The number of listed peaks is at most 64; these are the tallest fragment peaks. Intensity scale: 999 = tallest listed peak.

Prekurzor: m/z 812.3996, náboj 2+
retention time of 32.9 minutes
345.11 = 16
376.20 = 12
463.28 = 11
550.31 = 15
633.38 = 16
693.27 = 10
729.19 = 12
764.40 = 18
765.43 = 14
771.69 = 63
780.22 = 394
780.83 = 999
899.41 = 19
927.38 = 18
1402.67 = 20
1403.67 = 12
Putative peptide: (tmt)-DSSSSAYM(ox)SSK(tmt) (90%)
PTMs: a TMT 6/10/11-plex tag on the N-terminus, oxidation on M8 and a TMT 6/10/11-plex tag on K11; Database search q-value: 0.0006; Protein: Heat shock protein 90 (PCAL00307_LOCUS10353, A0A7S3ZUZ5); Measured neutral mass: 1622.785 Da
Fragment matches: y_1+ (376.20); y_2+ (463.28); y_3+ (550.31); b_1+ (345.11); b_5+ (693.27); b_6+ (764.40); b_7+ (927.38)

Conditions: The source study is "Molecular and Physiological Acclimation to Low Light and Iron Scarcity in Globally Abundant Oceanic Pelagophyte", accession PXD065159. Origin (species): Pelagomonas calceolata. Conditions of this sample: strain: CCMP1756; material: cells; medium: Aquil synthetic seawater; mixed conditions: iron replete, deplete and resupply at high and low light, day and night, plus pooled reference; fraction: 4. The sample was digested using trypsin. MS instrument: LTQ Orbitrap Velos | fragmentation: CID. Low-resolution MS/MS; allow 0.5 m/z on fragment masses.